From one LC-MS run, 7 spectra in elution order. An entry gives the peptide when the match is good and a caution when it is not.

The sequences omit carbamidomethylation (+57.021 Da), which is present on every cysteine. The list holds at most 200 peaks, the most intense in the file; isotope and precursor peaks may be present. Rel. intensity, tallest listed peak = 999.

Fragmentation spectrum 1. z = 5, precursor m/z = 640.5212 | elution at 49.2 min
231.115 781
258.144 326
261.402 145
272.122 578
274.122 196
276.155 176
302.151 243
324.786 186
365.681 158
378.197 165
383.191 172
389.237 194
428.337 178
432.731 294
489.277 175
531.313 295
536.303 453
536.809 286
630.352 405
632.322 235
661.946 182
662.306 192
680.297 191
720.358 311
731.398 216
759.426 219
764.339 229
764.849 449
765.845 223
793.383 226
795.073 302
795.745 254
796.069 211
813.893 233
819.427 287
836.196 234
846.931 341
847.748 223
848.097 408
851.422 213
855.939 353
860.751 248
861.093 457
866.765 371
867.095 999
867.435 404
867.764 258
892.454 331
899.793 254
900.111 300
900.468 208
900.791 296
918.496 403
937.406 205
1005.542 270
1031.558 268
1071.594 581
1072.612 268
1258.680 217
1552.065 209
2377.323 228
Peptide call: VMAAEVGGTGGGRPEMAQAGGKDPSKLDAALEK
Reliability: probable
Could also be: none found
Mods: none
Theoretical neutral mass: 3197.5809 Da
Share of listed intensity explained: 40%
Bond coverage: 11 of 32
Protein match: Alanine--tRNA ligase (alaS, A0A0K2GD80)
Residues: 834-866
Identified fragments: y2 (276.16), y3 (389.24), y5 (531.31), y7 (759.43), y10 (1071.59), y10(2+) (536.30), y24(3+) (795.07), y26(3+) (847.75), y27(3+) (866.77), y28(3+) (899.79), b2 (231.12), b3 (302.15), y2-H2O (258.14), int. AAE (272.12), int. MAA (274.12), y10(2+) M+1 (536.81), y27(3+) M+1 (867.10), y27(3+) M+2 (867.44), y27(3+) M+3 (867.76)

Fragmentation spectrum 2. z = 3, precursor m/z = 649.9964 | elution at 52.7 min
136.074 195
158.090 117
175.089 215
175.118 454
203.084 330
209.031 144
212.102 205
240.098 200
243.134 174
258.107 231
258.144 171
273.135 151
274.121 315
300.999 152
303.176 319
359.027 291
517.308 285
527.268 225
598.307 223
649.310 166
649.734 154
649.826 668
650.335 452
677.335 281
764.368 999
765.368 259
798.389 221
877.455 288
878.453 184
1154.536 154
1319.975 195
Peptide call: TKDVLEQEQISCTLAGR
Reliability: probable
Could also be: none found
Mods: only the fixed ones
Theoretical neutral mass: 1946.9731 Da
Share of listed intensity explained: 48%
Bond coverage: 6 of 16
Protein match: Lysine--tRNA ligase (lysU, A0A0K2GCL3)
Residues: 47-63
Identified fragments: y1 (175.12), y3 (303.18), y5 (517.31), y6 (677.34), y7 (764.37), y8 (877.46), y1-NH3 (158.09), b9-H2O(2+) (527.27), int. EQ-H2O (240.10), int. LE (243.13), int. EQ (258.11), y7 M+1 (765.37), y8 M+1 (878.45)

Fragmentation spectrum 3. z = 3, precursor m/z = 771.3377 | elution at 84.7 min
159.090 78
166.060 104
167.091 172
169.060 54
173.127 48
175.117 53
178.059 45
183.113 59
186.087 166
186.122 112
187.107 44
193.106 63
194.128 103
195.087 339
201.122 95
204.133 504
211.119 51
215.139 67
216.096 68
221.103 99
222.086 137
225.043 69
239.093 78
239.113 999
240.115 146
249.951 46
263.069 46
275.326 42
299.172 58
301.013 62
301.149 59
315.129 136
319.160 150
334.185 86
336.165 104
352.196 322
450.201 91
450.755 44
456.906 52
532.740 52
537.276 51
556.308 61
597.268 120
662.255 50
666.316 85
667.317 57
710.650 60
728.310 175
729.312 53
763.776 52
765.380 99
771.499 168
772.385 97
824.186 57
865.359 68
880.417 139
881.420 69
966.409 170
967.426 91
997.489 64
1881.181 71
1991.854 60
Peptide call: THIGQEVDFTW[Oxidation]THM[Oxidation]FMDGK
Reliability: possible
Could also be: THIGQEVDFTWTHM[Oxidation]FM[Oxidation]DGK [unlikely]; THIGQEVDFTWTH[Oxidation]M[Oxidation]FMDGK [unlikely]
Same sequence; the site is what is uncertain.
Protein match: Alginate export domain-containing protein (NITMOv2_4425, A0A0K2GIM6)
Residues: 513-531
Identified fragments for the leading candidate: y2 (204.13), y3 (319.16), y4 (450.20), y5 (597.27), b2 (239.11), b3 (352.20), b5 (537.28), b6 (666.32), b7 (765.38), b8 (880.42), y2-H2O (186.12), y2-NH3 (187.11), y3-H2O (301.15), b2-H2O (221.10), b3-H2O (334.19), a2 (211.12), int. GQ (186.09), int. IGQ (299.17), int. GQE (315.13), immonium W (159.09), b2 M+1 (240.12), b6 M+1 (667.32), b8 M+1 (881.42)

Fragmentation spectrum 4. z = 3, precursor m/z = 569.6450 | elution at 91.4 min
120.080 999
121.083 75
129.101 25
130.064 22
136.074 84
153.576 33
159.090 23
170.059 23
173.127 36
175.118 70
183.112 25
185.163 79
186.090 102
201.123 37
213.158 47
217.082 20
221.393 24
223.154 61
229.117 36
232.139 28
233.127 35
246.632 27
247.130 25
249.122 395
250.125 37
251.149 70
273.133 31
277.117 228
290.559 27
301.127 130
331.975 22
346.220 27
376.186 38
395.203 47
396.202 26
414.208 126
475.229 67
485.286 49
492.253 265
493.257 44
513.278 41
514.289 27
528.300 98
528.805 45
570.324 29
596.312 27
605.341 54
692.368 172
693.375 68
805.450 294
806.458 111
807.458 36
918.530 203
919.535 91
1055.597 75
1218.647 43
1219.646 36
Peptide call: FEVIYHLLSLPYGR
Reliability: confident
Could also be: none found
Mods: none
Theoretical neutral mass: 1705.9192 Da
Share of listed intensity explained: 89%
Bond coverage: 12 of 13
Protein match: NADH-quinone oxidoreductase, subunits C and D (nuoCD, A0A0K2G8R0)
Residues: 70-83
Identified fragments: y1 (175.12), y2 (232.14), y3 (395.20), y4 (492.25), y4(2+) (246.63), y5 (605.34), y6 (692.37), y7 (805.45), y8 (918.53), y9 (1055.60), y9(2+) (528.30), y10 (1218.65), b2 (277.12), b3 (376.19), y4-NH3 (475.23), a2 (249.12), int. LS-CO (173.13), int. LS-H2O (183.11), int. VI-CO (185.16), int. LS (201.12), int. VI (213.16), int. HL-CO (223.15), int. EV (229.12), int. HL (251.15), int. YH-CO (273.13), int. YH (301.13), int. IYH (414.21), int. VIYH (513.28), immonium F (120.08), immonium Y (136.07), immonium F M+1 (121.08), a2 M+1 (250.13), y3 M+1 (396.20), y4 M+1 (493.26), y9(2+) M+1 (528.81), y6 M+1 (693.38), y7 M+1 (806.46), y7 M+2 (807.46), y8 M+1 (919.54), y10 M+1 (1219.65)

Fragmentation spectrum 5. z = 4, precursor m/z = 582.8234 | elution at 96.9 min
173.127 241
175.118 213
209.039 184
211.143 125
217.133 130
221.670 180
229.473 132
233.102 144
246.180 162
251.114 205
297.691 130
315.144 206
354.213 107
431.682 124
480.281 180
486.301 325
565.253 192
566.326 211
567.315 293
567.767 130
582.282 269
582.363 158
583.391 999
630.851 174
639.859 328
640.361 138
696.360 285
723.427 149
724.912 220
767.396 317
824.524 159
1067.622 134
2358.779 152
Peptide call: KGDLLALLHSTELGLAESAYVK
Reliability: probable
Could also be: none found
Mods: none
Theoretical neutral mass: 2327.2737 Da
Share of listed intensity explained: 35%
Bond coverage: 8 of 21
Protein match: Putative Cation efflux system protein CzcB (NITMOv2_3909, A0A0K2GH59)
Residues: 115-136
Identified fragments: y2 (246.18), y4 (480.28), y5 (567.32), y6 (696.36), y7 (767.40), b8 (824.52), b12(2+) (639.86), b14(2+) (724.91), b11-H2O(2+) (566.33), b12-H2O(2+) (630.85), b12(2+) M+1 (640.36)

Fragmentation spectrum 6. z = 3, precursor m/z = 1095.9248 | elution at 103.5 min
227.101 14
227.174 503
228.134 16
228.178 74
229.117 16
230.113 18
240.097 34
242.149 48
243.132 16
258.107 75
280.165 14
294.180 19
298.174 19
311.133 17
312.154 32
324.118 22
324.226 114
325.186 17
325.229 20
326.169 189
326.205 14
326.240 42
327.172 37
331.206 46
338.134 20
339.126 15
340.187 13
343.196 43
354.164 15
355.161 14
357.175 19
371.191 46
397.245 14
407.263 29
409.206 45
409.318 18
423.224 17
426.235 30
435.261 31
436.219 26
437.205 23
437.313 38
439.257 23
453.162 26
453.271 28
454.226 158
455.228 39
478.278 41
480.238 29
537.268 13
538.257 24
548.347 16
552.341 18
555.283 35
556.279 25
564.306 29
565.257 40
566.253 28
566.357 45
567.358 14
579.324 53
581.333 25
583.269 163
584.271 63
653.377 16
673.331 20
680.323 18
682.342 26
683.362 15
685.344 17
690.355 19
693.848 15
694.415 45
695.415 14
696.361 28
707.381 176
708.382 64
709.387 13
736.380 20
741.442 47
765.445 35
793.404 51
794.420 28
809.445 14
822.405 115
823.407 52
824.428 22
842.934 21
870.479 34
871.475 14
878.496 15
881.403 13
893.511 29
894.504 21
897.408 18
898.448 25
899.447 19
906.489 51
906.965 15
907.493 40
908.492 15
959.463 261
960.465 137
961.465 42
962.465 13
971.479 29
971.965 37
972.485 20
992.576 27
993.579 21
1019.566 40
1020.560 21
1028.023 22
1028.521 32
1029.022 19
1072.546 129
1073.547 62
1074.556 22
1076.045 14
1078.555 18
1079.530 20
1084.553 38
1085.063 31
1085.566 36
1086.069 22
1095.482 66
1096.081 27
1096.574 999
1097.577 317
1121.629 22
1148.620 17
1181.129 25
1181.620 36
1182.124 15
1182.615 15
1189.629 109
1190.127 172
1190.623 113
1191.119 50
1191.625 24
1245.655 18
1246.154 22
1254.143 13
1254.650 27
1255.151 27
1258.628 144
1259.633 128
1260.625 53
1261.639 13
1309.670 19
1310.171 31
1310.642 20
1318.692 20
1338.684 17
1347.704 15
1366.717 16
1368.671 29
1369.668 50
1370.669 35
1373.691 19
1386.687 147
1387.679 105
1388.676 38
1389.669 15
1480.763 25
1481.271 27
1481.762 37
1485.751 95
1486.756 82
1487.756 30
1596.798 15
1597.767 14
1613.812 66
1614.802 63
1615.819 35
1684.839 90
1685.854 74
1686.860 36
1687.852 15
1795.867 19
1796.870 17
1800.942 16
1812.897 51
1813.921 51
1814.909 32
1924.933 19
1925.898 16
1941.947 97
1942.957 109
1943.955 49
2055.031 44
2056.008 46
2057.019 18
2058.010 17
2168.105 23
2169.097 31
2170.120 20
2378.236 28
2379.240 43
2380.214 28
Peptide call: LIVPDLQEPILIEQAQVQWIHDQTFGVR
Reliability: confident
Could also be: none found
Mods: none
Theoretical neutral mass: 3284.7557 Da
Share of listed intensity explained: 63%
Bond coverage: 20 of 27
Protein match: PilZ domain-containing protein (NITMOv2_2282, A0A0K2GCM3)
Residues: 71-98
Identified fragments: y3 (331.21), y4 (478.28), y5 (579.32), y6 (707.38), y7 (822.41), y8 (959.46), y8(2+) (480.24), y9 (1072.55), y10 (1258.63), y11 (1386.69), y11(2+) (693.85), y12 (1485.75), y13 (1613.81), y14 (1684.84), y14(2+) (842.93), y15 (1812.90), y15(2+) (906.97), y16 (1941.95), y16(2+) (971.48), y17 (2055.03), y17(2+) (1028.02), y18 (2168.11), y18(2+) (1084.55), y20 (2378.24), y20(2+) (1189.63), y21(2+) (1254.14), y25(2+) (1480.76), b2 (227.17), b3 (326.24), y6-NH3 (690.36), y11-H2O (1368.67), y11-NH3 (1369.67), y13-NH3 (1596.80), y15-NH3 (1795.87), y15-NH3(2+) (898.45), y16-NH3 (1924.93), y18-NH3(2+) (1076.05), y20-NH3(2+) (1181.13), y22-NH3(2+) (1309.67), int. EP (227.10), int. QV (228.13), int. DL (229.12), int. QT (230.11), int. QE-H2O (240.10), int. LQ (242.15), int. IE (243.13), int. QE (258.11), int. VPD (312.15), int. PIL (324.23), int. PDL (326.17), int. EPI (340.19), int. QEP (355.16), int. DLQ (357.18), int. LQE (371.19), int. PILI (437.31), int. EPIL (453.27), int. PDLQ (454.23), int. PDLQE (583.27), int. PDLQEP (680.32), int. PILIEQ (694.42), b2 M+1 (228.18), int. PIL M+1 (325.23), int. PDL M+1 (327.17), int. PDLQ M+1 (455.23), int. PDLQE M+1 (584.27), int. PILIEQ M+1 (695.42), y6 M+1 (708.38), y6 M+2 (709.39), y7 M+1 (823.41), y8 M+1 (960.47), y8 M+2 (961.47), y8 M+3 (962.47), y17(2+) M+1 (1028.52), y17(2+) M+2 (1029.02), y9 M+1 (1073.55), y9 M+2 (1074.56), y18(2+) M+1 (1085.06), y18(2+) M+2 (1085.57), y18(2+) M+3 (1086.07), y20-NH3(2+) M+1 (1181.62), y20-NH3(2+) M+2 (1182.12), y20(2+) M+1 (1190.13), y20(2+) M+2 (1190.62), y20(2+) M+3 (1191.12), y21(2+) M+1 (1254.65), y21(2+) M+2 (1255.15), y10 M+1 (1259.63), y22-NH3(2+) M+1 (1310.17), y11-NH3 M+1 (1370.67), y11 M+1 (1387.68), y11 M+2 (1388.68), y11 M+3 (1389.67), y25(2+) M+1 (1481.27), y25(2+) M+2 (1481.76), y12 M+1 (1486.76), y12 M+2 (1487.76), y13 M+1 (1614.80), y13 M+2 (1615.82), y14 M+1 (1685.85), y14 M+2 (1686.86), y14 M+3 (1687.85), y15-NH3 M+1 (1796.87), y16 M+1 (1942.96), y16 M+2 (1943.96), y18 M+1 (2169.10), y20 M+1 (2379.24)

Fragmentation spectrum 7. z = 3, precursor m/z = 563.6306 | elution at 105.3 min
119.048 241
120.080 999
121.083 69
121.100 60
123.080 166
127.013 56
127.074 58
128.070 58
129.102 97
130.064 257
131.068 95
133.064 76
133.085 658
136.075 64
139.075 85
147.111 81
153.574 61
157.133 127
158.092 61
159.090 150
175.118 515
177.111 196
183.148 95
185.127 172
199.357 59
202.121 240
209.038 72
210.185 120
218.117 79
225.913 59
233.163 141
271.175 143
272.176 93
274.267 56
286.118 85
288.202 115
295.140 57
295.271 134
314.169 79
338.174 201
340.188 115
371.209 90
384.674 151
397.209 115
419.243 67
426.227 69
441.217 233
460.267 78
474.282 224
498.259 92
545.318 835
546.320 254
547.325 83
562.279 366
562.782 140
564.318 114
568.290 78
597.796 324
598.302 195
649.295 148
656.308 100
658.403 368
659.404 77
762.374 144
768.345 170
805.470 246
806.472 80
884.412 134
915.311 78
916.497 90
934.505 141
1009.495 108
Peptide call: MGPLEGAVEFIAWLR
Reliability: confident
Could also be: none found
Mods: none
Theoretical neutral mass: 1687.8756 Da
Share of listed intensity explained: 46%
Bond coverage: 9 of 14
Protein match: phosphoserine phosphatase (thrH, A0A0K2GIK2)
Residues: 70-84
Identified fragments: y1 (175.12), y2 (288.20), y3 (474.28), y4 (545.32), y5 (658.40), y6 (805.47), y7 (934.51), b3 (286.12), b7 (656.31), b9 (884.41), y1-NH3 (158.09), y2-NH3 (271.18), y7-H2O (916.50), int. IA-CO (157.13), int. IA (185.13), int. PLE (340.19), int. IAW (371.21), int. GPLE (397.21), immonium F (120.08), immonium W (159.09), immonium F M+1 (121.08), y4 M+1 (546.32), y4 M+2 (547.33), y5 M+1 (659.40), y6 M+1 (806.47)

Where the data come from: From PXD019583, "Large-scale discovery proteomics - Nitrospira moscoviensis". Origin (species): Nitrospira moscoviensis. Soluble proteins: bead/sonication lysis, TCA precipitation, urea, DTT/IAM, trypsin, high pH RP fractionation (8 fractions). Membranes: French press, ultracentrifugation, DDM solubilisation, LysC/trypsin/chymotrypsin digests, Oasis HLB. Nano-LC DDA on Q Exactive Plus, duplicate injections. Sample details: run type: fraction series; strain: M-1; genome: NZ_CP011801.1; material: cells; medium: NOB mineral salts medium with nitrite; setting: membrane bioreactor, steady state; extract: soluble protein fraction, high pH reversed-phase fractionated; fraction: high pH fraction 8. Digestion: trypsin.